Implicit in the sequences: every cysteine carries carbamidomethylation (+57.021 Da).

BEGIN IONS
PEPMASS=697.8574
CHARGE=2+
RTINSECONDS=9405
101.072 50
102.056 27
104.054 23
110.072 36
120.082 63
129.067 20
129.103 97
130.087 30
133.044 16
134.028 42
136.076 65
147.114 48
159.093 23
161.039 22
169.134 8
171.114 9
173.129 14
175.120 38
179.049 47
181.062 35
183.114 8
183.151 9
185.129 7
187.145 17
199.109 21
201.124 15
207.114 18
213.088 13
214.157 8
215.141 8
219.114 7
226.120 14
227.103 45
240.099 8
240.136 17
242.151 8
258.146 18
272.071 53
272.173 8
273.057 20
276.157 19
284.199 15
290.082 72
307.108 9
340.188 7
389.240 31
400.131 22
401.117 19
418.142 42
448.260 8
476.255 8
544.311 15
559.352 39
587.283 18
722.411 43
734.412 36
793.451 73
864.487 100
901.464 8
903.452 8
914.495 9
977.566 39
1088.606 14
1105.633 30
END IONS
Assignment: CQ(+0.98)QLAAYGILEK (0.99)
Modifications: deamidation on Q2 | Calculated monoisotopic mass: 1393.6912 Da | Matched intensity: 60% | Bond coverage: 9 of 11 | Protein match: COP9 signalosome complex subunit 4 (COPS4, Q9BT78) | Taxon: Homo sapiens | Order taken from the database: C1-Q2, G8-I9
Peak identities:
Q immonium	101.07
E immonium	102.06
y1-H2O	129.10
y1-NH3	130.09
a1	133.04
Y immonium	136.08
y1	147.11
internal-GI	171.11
internal-LA	185.13
internal-QL-CO	214.16
internal-QL	242.15
y2-H2O	258.15
b2-H2O	272.07
b2-NH3	273.06
y2	276.16
internal-GIL	284.20
b2	290.08
y3	389.24
b3-H2O	400.13
b3-NH3	401.12
b3	418.14
y10-H2O++	544.31
y5	559.35
y6	722.41
y7	793.45
y8	864.49
y9	977.57
y10-NH3	1088.61
y10	1105.63

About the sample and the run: Source organism: Homo sapiens. Experimental condition: material: cell line; strain: OVCA433. Protease: trypsin. The experiment used HCD for fragmentation.